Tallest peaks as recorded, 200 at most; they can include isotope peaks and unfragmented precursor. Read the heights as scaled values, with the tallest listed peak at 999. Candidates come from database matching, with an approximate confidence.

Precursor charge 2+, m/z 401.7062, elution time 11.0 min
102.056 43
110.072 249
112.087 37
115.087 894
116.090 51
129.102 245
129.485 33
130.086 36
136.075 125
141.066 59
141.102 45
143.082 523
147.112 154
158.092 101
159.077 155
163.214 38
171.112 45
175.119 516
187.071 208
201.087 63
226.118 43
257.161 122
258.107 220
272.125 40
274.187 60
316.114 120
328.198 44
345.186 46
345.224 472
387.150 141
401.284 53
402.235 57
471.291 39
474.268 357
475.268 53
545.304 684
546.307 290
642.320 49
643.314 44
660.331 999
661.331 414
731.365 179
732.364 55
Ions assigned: 660.33 [y6]; 115.09 [a2]; 545.30 [y5]; 143.08 [b2]; 175.12 [y1]; 345.22 [y3]; 661.33 [y6 13C]; 474.27 [y4]; 546.31 [y5 13C]; 258.11 [b3]; 187.07 [AD internal]; 731.37 [y7]; 159.08 [AD-CO internal]; 387.15 [ADAE internal]; 257.16 [y2-NH3]; 316.11 [DAE internal]; 158.09 [y1-NH3]; 201.09 [AE internal]; 274.19 [y2]; 732.36 [y7 13C]; 475.27 [y4 13C]; 116.09 [a2 13C]; 642.32 [y6-H2O]; 171.11 [AV internal]; 328.20 [y3-NH3]; 102.06 [Imm-E]; 272.13 [AEA internal]; 112.09 [Imm-R-NH3]
Peptide call: AADAEAVR (confident, 99%)
Chemical formula: C32H55N11O13; Calculated monoisotopic mass: 801.3981 Da; Share of listed intensity explained: 85%; Backbone bonds with an ion: 7 of 7; Species: Homo sapiens; Observed mass: 801.398 Da; Peptide ends: one end was not made by the enzyme; Order not fixed by the main ion series: none

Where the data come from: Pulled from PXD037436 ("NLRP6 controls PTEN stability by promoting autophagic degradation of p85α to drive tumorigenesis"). The origin of the sample is Homo sapiens. Conditions of this sample: treatment: Flag-p85α plasmid transfection; extract: anti-Flag immunoprecipitation, SDS-PAGE in-gel digest. Digest: trypsin. Data were collected with HCD fragmentation on Q Exactive.